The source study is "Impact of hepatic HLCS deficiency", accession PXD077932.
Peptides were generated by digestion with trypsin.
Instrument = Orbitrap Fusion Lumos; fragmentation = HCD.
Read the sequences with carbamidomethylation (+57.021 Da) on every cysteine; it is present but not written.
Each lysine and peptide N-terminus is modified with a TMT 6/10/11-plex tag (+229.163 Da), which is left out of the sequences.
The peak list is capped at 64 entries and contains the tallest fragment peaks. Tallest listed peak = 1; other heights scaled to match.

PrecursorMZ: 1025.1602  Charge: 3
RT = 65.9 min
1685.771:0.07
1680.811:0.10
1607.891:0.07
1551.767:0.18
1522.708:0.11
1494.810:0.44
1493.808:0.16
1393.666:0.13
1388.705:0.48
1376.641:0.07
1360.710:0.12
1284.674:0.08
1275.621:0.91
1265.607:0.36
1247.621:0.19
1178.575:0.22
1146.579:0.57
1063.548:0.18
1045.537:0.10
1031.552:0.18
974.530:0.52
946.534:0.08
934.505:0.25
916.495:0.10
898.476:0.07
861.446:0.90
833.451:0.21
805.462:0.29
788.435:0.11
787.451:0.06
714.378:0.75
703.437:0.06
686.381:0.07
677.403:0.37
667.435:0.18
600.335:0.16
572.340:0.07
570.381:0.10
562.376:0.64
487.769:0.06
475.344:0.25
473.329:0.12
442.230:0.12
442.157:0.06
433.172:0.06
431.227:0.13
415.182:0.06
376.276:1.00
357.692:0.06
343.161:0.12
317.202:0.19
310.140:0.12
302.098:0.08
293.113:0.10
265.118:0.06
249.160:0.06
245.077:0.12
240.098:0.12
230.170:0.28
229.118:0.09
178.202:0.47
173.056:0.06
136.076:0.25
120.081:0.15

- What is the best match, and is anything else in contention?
  1. SPWNFLGDELYEQSDEEQDSVK (99%)

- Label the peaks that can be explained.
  {"y1": 376.28, "y2": 475.34, "y3": 562.38, "y4": 677.40, "y5": 805.46, "y6": 934.51, "y7": 1063.55, "y8": 1178.58, "y9": 1265.61, "y10": 1393.67, "y11": 1522.71, "y12": 1685.77, "b1": 317.20, "b3": 600.34, "b4": 714.38, "b5": 861.45, "b6": 974.53, "b7": 1031.55, "b8": 1146.58, "b9": 1275.62, "b10": 1388.71, "b11": 1551.77, "b12": 1680.81, "y5-H2O": 787.45, "y5-NH3": 788.44, "y6-H2O": 916.50, "y7-H2O": 1045.54, "y10-NH3": 1376.64, "a3": 572.34, "a4": 686.38, "a5": 833.45, "a6": 946.53, "a9": 1247.62, "a10": 1360.71, "internal GD": 173.06, "internal DE": 245.08, "internal YE-CO": 265.12, "internal YE": 293.11, "internal GDE": 302.10, "internal LGDE": 415.18, "imm F": 120.08, "imm Y": 136.08, "cleaved tag": 230.17}

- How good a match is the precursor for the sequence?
  theoretical_mz=1025.1608; error=-0.6 ppm.

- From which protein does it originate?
  Putative lipid scramblase CLPTM1 (Clptm1, Q8VBZ3), residues 325 to 346.

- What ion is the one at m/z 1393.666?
  The ion y10 gives the peak at m/z 1393.666; it corresponds to the last 10 residues (QSDEEQDSVK), charge 1+.